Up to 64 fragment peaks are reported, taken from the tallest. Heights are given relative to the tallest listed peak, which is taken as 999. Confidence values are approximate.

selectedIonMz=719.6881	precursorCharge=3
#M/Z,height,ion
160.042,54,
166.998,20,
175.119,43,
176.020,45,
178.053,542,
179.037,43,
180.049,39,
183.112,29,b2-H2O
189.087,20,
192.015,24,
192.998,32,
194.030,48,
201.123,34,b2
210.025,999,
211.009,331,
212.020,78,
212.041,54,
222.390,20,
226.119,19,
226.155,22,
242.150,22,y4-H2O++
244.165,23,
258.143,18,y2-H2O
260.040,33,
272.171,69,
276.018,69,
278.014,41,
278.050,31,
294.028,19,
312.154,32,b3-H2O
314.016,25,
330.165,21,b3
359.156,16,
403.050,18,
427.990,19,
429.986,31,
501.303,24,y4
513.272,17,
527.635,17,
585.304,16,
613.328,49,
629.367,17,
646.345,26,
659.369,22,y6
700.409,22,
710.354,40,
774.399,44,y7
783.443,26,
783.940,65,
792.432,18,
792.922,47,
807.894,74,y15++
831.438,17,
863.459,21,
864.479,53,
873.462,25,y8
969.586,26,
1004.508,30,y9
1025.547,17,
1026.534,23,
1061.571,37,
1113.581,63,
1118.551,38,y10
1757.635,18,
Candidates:
1. ISEVNPADNVNMVDASPKEK, probability 90%
Modifications: none; Formula: C90H149N25O34S; Theoretical neutral mass: 2156.0419 Da; Observed mass: 2156.042 Da; Order taken from the database: I1-S2, V4-N5, P6-V10, A15-S16, P17-K20

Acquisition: The sample analysed here came from Arabidopsis thaliana. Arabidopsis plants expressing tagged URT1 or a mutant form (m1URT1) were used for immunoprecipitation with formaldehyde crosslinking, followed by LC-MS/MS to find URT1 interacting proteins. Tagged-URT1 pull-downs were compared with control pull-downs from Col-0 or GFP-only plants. Proteins were proteolysed with trypsin.